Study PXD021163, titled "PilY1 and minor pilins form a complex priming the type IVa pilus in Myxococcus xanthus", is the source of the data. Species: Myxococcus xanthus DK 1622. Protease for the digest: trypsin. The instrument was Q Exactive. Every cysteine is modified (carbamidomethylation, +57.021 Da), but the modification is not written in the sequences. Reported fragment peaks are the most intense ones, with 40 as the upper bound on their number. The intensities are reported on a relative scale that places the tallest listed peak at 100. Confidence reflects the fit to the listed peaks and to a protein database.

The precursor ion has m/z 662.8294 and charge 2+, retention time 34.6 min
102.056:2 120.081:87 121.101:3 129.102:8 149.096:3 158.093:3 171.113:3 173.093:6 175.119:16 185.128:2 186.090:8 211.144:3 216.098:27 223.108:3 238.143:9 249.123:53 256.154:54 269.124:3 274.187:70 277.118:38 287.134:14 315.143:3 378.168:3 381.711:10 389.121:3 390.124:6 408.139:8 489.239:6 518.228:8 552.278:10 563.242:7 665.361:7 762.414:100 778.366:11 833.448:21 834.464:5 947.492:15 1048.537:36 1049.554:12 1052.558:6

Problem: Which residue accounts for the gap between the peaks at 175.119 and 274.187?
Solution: For a gap of 99.068, the match is valine (V), with residue mass 99.068.

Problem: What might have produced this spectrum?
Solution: FETNAPLYDVR
Conf.: confident, 99%

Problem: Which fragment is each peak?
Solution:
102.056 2 imm. E
120.081 87 imm. F
121.101 3 none
129.102 8 none
149.096 3 none
158.093 3 y1-NH3
171.113 3 none
173.093 6 none
175.119 16 y1
185.128 2 none
186.090 8 none
211.144 3 internal-PL
216.098 27 internal-TN
223.108 3 none
238.143 9 none
249.123 53 a2
256.154 54 none
269.124 3 internal-TNA-H2O
274.187 70 y2
277.118 38 b2
287.134 14 internal-TNA
315.143 3 none
378.168 3 b3
381.711 10 y6^2+
389.121 3 none
390.124 6 none
408.139 8 none
489.239 6 none
518.228 8 none
552.278 10 y4
563.242 7 b5
665.361 7 y5
762.414 100 y6
778.366 11 none
833.448 21 y7
834.464 5 none
947.492 15 y8
1048.537 36 y9
1049.554 12 none
1052.558 6 none

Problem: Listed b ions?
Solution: b2, b3 and b5.

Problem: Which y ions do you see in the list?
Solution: y1, y2, y4, y5, y6, y7, y8 and y9.

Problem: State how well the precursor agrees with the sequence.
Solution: Error -1.3 ppm vs. calculated m/z 662.8302.

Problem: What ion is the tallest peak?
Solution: Ion y6 is the peak at m/z 762.414: the last 6 residues (PLYDVR), charge 1+.